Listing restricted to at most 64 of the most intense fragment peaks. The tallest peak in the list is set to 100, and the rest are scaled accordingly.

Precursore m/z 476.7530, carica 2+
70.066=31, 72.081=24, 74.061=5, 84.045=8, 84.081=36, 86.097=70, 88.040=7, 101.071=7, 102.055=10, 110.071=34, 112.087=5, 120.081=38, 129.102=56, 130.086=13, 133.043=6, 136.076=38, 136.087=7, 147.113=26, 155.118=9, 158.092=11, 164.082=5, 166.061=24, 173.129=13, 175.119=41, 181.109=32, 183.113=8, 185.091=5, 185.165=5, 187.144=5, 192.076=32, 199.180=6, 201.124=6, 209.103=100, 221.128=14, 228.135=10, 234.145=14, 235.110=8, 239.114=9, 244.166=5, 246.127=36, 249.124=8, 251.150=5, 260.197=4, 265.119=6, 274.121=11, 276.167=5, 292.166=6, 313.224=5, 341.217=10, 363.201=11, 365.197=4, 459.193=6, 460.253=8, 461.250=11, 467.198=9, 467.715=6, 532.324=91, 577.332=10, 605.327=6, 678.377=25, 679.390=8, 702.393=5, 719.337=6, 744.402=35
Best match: AHPDPFLR (moderate)
Fragment assignments: {"imm P": 70.07, "imm L/I": 86.10, "imm D": 88.04, "imm H": 110.07, "imm R-NH3": 112.09, "imm F": 120.08, "y1-NH3": 158.09, "y1": 175.12, "a2": 181.11, "b2": 209.10, "y4": 532.32, "y6": 744.40}

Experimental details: Species of origin: Nasonia vitripennis. Proteins were cut into peptides with trypsin. MS instrument: Q Exactive HF.